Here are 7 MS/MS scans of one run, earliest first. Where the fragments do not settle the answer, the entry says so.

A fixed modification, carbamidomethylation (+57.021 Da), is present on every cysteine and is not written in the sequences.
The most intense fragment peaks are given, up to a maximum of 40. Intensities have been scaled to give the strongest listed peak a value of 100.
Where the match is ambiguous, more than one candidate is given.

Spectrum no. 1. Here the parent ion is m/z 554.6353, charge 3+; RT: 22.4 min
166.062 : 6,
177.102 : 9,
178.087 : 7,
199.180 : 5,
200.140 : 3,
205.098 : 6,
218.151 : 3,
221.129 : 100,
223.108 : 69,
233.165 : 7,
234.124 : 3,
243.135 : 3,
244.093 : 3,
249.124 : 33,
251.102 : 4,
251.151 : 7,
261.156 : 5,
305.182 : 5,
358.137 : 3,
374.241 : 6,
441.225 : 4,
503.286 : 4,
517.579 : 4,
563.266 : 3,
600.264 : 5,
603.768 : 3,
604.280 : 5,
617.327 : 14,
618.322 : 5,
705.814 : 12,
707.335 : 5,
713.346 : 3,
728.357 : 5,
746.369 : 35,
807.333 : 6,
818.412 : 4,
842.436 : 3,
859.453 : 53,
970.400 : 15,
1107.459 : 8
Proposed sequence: KIILNEGYNNEINK
Estimated probability: 75%
Precursor neutral mass: 1660.884 Da
Assigned peaks: 617.327: y5, 374.241: y3, 261.156: y2, 503.286: y4, 243.135: y4-H2O 2+, 713.346: y6-H2O

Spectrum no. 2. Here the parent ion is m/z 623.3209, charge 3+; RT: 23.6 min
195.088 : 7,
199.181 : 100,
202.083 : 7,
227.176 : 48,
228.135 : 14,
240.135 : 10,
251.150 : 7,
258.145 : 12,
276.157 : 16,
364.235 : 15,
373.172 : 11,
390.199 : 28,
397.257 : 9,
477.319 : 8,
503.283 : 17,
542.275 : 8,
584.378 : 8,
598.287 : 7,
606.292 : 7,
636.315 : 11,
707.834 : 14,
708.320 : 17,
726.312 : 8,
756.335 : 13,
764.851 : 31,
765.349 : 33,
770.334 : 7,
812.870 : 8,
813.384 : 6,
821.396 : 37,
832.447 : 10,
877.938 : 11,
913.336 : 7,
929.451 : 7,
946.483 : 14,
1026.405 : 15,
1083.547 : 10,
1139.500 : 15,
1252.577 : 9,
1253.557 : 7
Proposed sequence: ILINSDEHNSEIINEK
Estimated probability: 99%
Formula: C79H130N22O30
Backbone bonds with an ion: 11 of 15
Precursor neutral mass: 1866.941 Da
Assigned peaks: 199.181: a2, 227.176: b2, 821.396: y14 2+, 765.349: y13 2+ isotope, 764.851: y13 2+, 390.199: y3, 503.283: y4, 276.157: y2, 946.483: y8, 228.135: int(IN), 707.834: y12 2+, 756.335: y13-NH3 2+, 258.145: y2-H2O, 877.938: y15 2+, 373.172: y3-NH3, 1083.547: y9, 832.447: y7, 1252.577: b11, 542.275: y9 2+, 812.870: y14-NH3 2+, 929.451: y8-NH3, 598.287: y10-NH3 2+, 202.083: int(NS)

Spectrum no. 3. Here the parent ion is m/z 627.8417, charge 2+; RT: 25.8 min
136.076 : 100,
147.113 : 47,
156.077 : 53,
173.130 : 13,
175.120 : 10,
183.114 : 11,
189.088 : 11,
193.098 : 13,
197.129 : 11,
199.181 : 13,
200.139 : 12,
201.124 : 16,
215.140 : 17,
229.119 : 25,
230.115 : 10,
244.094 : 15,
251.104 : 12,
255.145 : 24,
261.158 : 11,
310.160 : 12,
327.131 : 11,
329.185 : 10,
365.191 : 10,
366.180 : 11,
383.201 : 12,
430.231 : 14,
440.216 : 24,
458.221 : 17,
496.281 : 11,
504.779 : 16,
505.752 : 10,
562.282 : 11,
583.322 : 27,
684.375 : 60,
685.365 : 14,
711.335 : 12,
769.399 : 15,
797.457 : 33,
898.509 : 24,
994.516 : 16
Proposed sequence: LDQTITSIQVH
Estimated probability: 99%
Formula: C54H91N15O19
Backbone bonds with an ion: 9 of 10
Precursor neutral mass: 1253.669 Da
Assigned peaks: 684.375: y6, 156.077: y1, 797.457: y7, 583.322: y5, 229.119: b2, 440.216: b4-H2O, 255.145: y2, 898.509: y8, 215.140: int(TI), 458.221: b4, 504.779: y9-H2O 2+, 201.124: a2, 244.094: int(DQ), 430.231: a4, 383.201: y3, 189.088: int(TS), 197.129: int(TI-H2O), 366.180: y3-NH3, 496.281: y4, 562.282: y10-H2O 2+, 329.185: a3, 230.115: int(QT), 365.191: y3-H2O

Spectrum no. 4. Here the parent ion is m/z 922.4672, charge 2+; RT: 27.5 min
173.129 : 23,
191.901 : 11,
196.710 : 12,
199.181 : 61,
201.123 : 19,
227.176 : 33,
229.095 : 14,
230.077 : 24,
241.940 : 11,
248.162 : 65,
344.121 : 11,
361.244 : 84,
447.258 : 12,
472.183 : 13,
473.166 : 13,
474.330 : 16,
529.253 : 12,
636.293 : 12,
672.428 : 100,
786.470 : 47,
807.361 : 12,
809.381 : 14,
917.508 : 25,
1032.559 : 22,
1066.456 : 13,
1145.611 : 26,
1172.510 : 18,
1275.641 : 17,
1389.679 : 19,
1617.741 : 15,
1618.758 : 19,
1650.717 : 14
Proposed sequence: ILNNNENN[+0.9840]MNPTIITK
Estimated probability: 45%
Alternative assignments: ILNNN[+0.9840]ENNMNPTIITK, probability 30%; ILNNNEN[+0.9840]NMNPTIITK, probability 10%; ILNN[+0.9840]NENNMNPTIITK, probability 5%
The doubt is over which residue is modified.
Precursor neutral mass: 1842.920 Da
Assigned peaks for the first candidate: 672.428: y6, 361.244: y3, 248.162: y2, 199.181: a2, 786.470: y7, 227.176: b2, 917.508: y8, 230.077: int(NN[+0.9840]), 1032.559: y9, 1389.679: y12, 1618.758: y14 isotope, 1172.510: b10, 1275.641: y11, 474.330: y4, 1617.741: y14, 229.095: int(NN), 809.381: y14 2+, 473.166: int(NENN[+0.9840])

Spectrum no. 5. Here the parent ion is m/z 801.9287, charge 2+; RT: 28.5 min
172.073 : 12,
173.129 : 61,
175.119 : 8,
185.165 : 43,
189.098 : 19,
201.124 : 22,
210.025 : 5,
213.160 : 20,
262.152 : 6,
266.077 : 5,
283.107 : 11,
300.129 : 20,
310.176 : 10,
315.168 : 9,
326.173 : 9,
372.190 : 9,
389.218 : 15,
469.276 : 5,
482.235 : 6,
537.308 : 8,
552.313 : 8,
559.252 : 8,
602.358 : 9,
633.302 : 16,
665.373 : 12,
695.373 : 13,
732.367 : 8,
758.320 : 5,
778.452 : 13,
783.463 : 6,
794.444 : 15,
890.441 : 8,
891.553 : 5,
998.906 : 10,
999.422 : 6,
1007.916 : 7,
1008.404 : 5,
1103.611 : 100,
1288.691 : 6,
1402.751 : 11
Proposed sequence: TVNGQPDIIQQVYK
Estimated probability: 99%
Formula: C71H115N19O23
Backbone bonds with an ion: 9 of 13
Precursor neutral mass: 1601.843 Da
Assigned peaks: 1103.611: y9, 173.129: a2, 201.124: b2, 300.129: int(NGQ), 778.452: y6, 695.373: int(PDIIQQ), 172.073: int(NG), 665.373: y5, 1402.751: y12, 310.176: y2, 315.168: b3, 326.173: int(PDI), 372.190: b4, 537.308: y4, 552.313: y9 2+, 1288.691: y11, 482.235: b5-H2O, 469.276: int(IQQV), 891.553: y7

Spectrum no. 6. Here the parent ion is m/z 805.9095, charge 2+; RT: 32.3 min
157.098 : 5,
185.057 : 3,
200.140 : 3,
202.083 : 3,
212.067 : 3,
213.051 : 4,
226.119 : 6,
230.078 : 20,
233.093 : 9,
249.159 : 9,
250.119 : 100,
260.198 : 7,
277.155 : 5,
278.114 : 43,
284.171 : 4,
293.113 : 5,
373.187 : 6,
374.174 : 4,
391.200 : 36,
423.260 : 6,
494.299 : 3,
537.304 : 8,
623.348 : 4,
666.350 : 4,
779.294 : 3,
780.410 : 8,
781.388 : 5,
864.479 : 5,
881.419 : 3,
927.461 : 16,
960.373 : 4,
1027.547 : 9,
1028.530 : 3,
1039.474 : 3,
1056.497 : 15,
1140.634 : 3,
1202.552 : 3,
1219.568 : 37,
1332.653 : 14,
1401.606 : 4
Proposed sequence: SPDGNLYQIEYAIK
Estimated probability: 85%
Formula: C73H111N17O24
Backbone bonds with an ion: 6 of 13
Precursor neutral mass: 1609.804 Da
Assigned peaks: 1027.547: y8, 260.198: y2, 157.098: a2, 864.479: y7, 623.348: y5, 1140.634: y9, 494.299: y4

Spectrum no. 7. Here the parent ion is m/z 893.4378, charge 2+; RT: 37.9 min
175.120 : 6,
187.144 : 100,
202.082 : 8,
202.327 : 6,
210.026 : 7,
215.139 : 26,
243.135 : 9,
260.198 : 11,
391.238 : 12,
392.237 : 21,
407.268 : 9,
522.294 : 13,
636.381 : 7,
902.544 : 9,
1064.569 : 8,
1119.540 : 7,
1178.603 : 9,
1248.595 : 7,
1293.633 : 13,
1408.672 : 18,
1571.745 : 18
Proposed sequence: TIYDNDN[+0.9840]NSLIDFIK
Estimated probability: 35%
Alternative assignments: TIYDN[+0.9840]DNNSLIDFIK, probability 30%; TIYDNDNN[+0.9840]SLIDFIK, probability 30%
The doubt is over which residue is modified.
Precursor neutral mass: 1784.861 Da
Assigned peaks for the first candidate: 187.144: a2, 215.139: b2, 1408.672: y12, 1571.745: y13, 1293.633: y11, 522.294: y4, 260.198: y2, 407.268: y3, 1064.569: y9, 202.082: int(NS)

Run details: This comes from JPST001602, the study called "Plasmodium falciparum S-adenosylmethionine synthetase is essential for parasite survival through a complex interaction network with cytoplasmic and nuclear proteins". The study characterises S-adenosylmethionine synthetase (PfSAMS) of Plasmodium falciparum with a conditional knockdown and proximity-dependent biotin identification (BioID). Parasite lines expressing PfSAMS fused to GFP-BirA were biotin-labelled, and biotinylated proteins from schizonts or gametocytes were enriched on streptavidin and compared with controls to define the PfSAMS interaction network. Conditions of this sample: organism: Plasmodium falciparum; strain: NF54; extract: streptavidin pull-down of biotinylated proteins; method: nanoLC-MS/MS Orbitrap Exploris 480 DDA positive mode. Proteins were cut into peptides with trypsin. For these spectra the fragmentation method was HCD.